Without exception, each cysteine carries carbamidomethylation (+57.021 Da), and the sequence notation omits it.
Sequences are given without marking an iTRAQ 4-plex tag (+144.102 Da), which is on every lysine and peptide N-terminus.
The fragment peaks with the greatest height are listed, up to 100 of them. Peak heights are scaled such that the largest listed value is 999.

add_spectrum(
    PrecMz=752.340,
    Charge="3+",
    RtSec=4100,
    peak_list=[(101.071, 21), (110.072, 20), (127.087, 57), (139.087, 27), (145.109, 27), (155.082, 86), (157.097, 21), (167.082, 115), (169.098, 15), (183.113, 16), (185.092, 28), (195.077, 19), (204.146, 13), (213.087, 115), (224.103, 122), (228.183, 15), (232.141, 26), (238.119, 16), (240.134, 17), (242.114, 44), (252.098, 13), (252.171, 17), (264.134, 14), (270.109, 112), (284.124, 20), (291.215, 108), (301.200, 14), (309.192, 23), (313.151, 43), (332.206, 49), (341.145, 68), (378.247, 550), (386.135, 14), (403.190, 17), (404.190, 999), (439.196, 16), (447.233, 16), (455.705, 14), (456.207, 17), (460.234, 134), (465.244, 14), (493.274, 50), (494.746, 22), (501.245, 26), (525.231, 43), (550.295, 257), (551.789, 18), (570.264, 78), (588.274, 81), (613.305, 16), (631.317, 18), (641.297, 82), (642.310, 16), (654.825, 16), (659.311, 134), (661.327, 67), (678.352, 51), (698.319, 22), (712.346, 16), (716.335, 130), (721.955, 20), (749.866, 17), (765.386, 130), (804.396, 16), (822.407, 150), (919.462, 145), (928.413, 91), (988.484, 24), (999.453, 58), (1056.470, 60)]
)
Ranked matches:
#1 SGDPSAGPDAGLS[Phospho]PGSQGDSK - 0.99
PTMs: phosphorylation on S13
Molecular formula: C83[13C]6H144N25[15N]2O39P
Calculated mass: 2253.9994 Da
Explained intensity: 91%
Bonds covered: 17 of 20
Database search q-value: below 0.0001
Protein: Unconventional myosin-IXb (Myo9b, Q9QY06)
Protein's organism: Mus musculus
Neutral mass: 2253.998 Da
Order not shown by the fragments: G2-D3, P8-D9, L12-S13
Labelled peaks: immonium Q (101.071), int(GP-CO) (127.087), tag ion (145.109), int(GP) (155.082), int(PS-CO) (157.097), int(PS-H2O) (167.082), int(PS) (185.092), a1 (204.146), int(DP) (213.087), int(PGS-H2O) (224.103), b1 (232.141), int(PGS) (242.114), int(GDP) (270.109), int(PDA) (284.124), y1 (291.215), int(PSAG) (313.151), int(AGPD) (341.145), y2 (378.247), y7-NH3 2+ (403.190), b3 (404.190), y8 2+ (460.234), y3 (493.274), y9-H3PO4 2+ (494.746), b4 (501.245), int(PSAGPD) (525.231), y4 (550.295), b5-H2O (570.264), b5 (588.274), a6 (631.317), b6-H2O (641.297), b6 (659.311), y5-NH3 (661.327), y5 (678.352), b7-H2O (698.319), b7 (716.335), y15-H3PO4 2+ (749.866), y6 (765.386), y7-H2O (804.396), y7 (822.407), y8 (919.462), b9 (928.413), y9-H3PO4 (988.484), b10 (999.453), b11 (1056.470)

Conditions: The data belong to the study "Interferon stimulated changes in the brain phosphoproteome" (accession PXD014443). Biological source: Mus musculus. Sample conditions: material: primary astrocytes; extract: singly phosphorylated peptides; fraction: 2. Protease for the digest: trypsin. The data come from Q Exactive.